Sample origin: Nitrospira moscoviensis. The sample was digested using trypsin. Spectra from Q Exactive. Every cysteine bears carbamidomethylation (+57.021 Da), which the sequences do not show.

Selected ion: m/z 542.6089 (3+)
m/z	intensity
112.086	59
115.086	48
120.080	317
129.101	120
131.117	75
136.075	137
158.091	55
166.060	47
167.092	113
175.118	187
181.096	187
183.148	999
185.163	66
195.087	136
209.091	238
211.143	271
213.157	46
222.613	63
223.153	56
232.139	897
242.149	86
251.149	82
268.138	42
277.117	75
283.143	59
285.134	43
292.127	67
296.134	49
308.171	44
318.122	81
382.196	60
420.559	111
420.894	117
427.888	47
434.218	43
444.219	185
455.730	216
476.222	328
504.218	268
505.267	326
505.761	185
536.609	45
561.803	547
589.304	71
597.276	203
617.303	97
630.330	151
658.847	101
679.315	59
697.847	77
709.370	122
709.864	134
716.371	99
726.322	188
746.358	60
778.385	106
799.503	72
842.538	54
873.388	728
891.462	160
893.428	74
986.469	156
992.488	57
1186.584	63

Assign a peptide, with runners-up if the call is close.
[-17.0265]-QPTGHLVFYRPDGR
Confidence: 99%

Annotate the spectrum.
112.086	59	imm R-17
115.086	48	none
120.080	317	imm F
129.101	120	none
131.117	75	none
136.075	137	imm Y
158.091	55	y1-17
166.060	47	none
167.092	113	int GH-28
175.118	187	y1
181.096	187	a2
183.148	999	none
185.163	66	int LV-28
195.087	136	int GH
209.091	238	b2
211.143	271	none
213.157	46	int LV
222.613	63	y4^2
223.153	56	int HL-28
232.139	897	y2
242.149	86	none
251.149	82	int HL
268.138	42	none
277.117	75	none
283.143	59	none
285.134	43	none
292.127	67	b3-18
296.134	49	int TGH
308.171	44	int GHL
318.122	81	none
382.196	60	y6^2
420.559	111	none
420.894	117	none
427.888	47	none
434.218	43	none
444.219	185	y4
455.730	216	y7^2
476.222	328	a5
504.218	268	b5
505.267	326	y8^2
505.761	185	none
536.609	45	p-18^3
561.803	547	y9^2
589.304	71	a6
597.276	203	none
617.303	97	b6
630.330	151	y10^2
658.847	101	y11^2
679.315	59	none
697.847	77	b12^2
709.370	122	y12^2
709.864	134	none
716.371	99	b7
726.322	188	none
746.358	60	y6-17
778.385	106	none
799.503	72	none
842.538	54	none
873.388	728	none
891.462	160	none
893.428	74	y7-17
986.469	156	none
992.488	57	y8-17
1186.584	63	none
Apparently also in the isolation window: PIFEYVCR (2+), giving b2 211.143, y3 434.218, y4 597.276, y5 726.322, y6 873.388, y7 986.469